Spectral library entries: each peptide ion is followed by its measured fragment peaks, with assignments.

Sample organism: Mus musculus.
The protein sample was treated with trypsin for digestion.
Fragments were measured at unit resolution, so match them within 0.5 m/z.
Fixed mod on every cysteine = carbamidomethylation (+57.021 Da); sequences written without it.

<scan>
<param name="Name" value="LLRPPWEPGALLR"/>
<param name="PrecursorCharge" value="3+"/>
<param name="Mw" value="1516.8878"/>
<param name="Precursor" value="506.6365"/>
<mz>102.0 110.1 120.1 129.1 130.1 136.1 155.0 175.1 199.2 226.2 227.1 244.1 275.2 283.1 288.3 300.1 303.1 313.8 315.0 324.2 340.2 353.1 368.4 379.3 381.1 383.3 388.3 401.2 402.1 403.1 408.0 418.1 420.0 424.4 446.4 454.4 458.4 461.3 471.3 472.3 478.2 479.3 484.8 488.2 489.2 490.2 529.3 530.3 531.4 537.3 609.5 626.4 627.5 638.2 646.4 694.2 735.5 736.5 763.5 764.4 864.6 892.6 893.5 1080.5</mz>
<intensity>11.0 30.2 19.8 13.8 39.6 16.6 11.7 21.5 23.7 19.4 14.1 9.6 18.1 10.4 13.6 12.3 9.8 63.0 11.2 12.0 9.3 9.6 20.8 9.5 13.0 25.8 9.7 16.5 9.2 10.0 10.8 16.1 11.2 10.2 10.9 10.2 10.2 19.1 18.4 13.3 18.5 21.2 13.0 11.5 65.8 12.4 51.2 15.6 16.3 12.9 12.4 100.0 28.4 10.9 22.7 13.8 21.9 9.1 33.7 13.8 26.6 19.5 12.7 9.2</intensity>
<ion>"" "" "" "" "" "" "" "y1" "a2" "" "" "" "" "" "y2" "" "" "y6^2" "" "" "" "" "" "" "" "b3" "" "y3" "" "" "" "" "" "" "" "" "" "" "y8^2" "" "" "" "" "" "" "" "y5" "y5 iso1" "" "" "" "y6" "y6 iso1" "" "y11^2" "" "" "" "b6" "b6 iso1" "" "b7" "b7 iso1" ""</ion>
</scan>
Estimated confidence: 99%

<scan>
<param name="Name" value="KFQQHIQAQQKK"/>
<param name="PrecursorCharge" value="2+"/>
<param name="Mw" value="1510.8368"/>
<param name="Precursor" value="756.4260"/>
<mz>110.1 129.1 130.1 239.2 240.2 257.2 275.3 385.3 386.4 404.2 413.4 490.8 492.2 499.9 505.2 513.1 515.3 531.5 532.4 540.8 545.9 548.4 550.5 558.0 562.2 566.2 578.2 579.1 587.2 591.8 593.8 602.5 603.4 610.5 614.3 619.1 620.1 628.3 641.2 643.0 646.2 662.2 669.3 673.4 683.5 686.0 692.2 692.8 709.6 724.0 730.5 738.2 739.3 741.6 748.0 765.2 782.4 794.2 800.7 834.4 843.5 893.7 980.7 981.6</mz>
<intensity>33.4 100.0 23.1 37.9 65.1 25.4 26.7 19.7 33.0 30.3 21.0 23.1 20.2 22.0 30.4 36.8 44.5 22.5 22.8 27.0 23.8 20.3 23.2 19.9 21.8 24.7 19.9 20.7 30.9 21.8 26.1 33.7 20.5 44.2 19.4 30.1 24.3 31.2 21.4 22.1 20.6 19.5 28.6 21.1 26.8 20.6 33.4 23.1 25.9 31.4 19.7 24.2 22.8 26.4 27.2 24.8 31.0 19.4 19.5 25.7 37.6 22.7 28.4 25.8</intensity>
<ion>"imm H" "y1-18" "" "" "" "y2-18" "y2" "y3-18" "" "b3" "" "y8^2" "" "" "" "" "b4-17" "y4" "b4" "" "" "" "" "" "" "" "" "" "" "" "" "y5" "" "" "" "y10^2" "" "" "a5" "" "" "" "b5" "" "" "" "" "" "" "" "y6" "" "" "" "" "" "b6" "" "" "" "y7" "" "y8" ""</ion>
</scan>
Estimated confidence: 90%
Lower-ranked matches: KQFQHIQAQQKK (10%)

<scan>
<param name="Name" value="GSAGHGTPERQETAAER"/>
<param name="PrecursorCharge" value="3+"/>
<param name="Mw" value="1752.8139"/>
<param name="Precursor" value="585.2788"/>
<mz>110.0 129.1 175.1 195.1 198.1 382.2 410.1 411.3 414.3 446.5 450.4 467.3 468.4 480.9 482.0 485.2 488.7 494.8 495.9 502.1 506.4 511.2 513.9 519.4 521.5 525.2 531.3 532.0 534.1 537.5 541.1 543.2 547.2 550.2 551.4 552.7 553.5 554.4 555.5 560.5 563.7 566.5 567.3 568.3 569.3 574.5 576.6 579.5 594.0 622.7 635.5 644.4 645.4 651.1 664.1 665.0 673.1 673.9 676.4 741.6 742.5 770.1 805.6 806.5</mz>
<intensity>16.9 11.7 18.2 9.3 6.9 9.3 5.4 5.7 4.7 7.1 4.8 6.3 5.1 7.8 7.2 4.5 12.2 35.4 6.3 19.2 5.3 5.0 13.1 5.6 5.8 10.9 4.9 5.2 5.1 15.0 6.9 5.1 9.5 4.9 5.0 4.4 6.7 5.7 4.8 5.4 4.7 7.4 18.9 21.0 4.5 5.2 9.0 25.5 25.5 5.4 5.6 11.3 6.0 7.5 12.1 4.9 100.0 11.4 5.5 22.1 6.3 30.0 12.4 5.8</intensity>
<ion>"imm H" "" "y1" "" "b3-18" "a5" "b5" "" "" "" "" "" "" "y8^2" "" "" "" "y13^3" "" "" "" "" "y14^3" "" "" "" "" "" "" "y15^3" "" "" "y5" "b7-18" "" "" "" "" "" "" "" "" "" "b7" "b7 iso1" "" "" "prec-18^3" "y10^2" "" "" "y11^2" "" "" "" "" "y12^2" "" "y6" "y13^2" "" "y14^2" "y15^2" ""</ion>
</scan>
Estimated confidence: 99%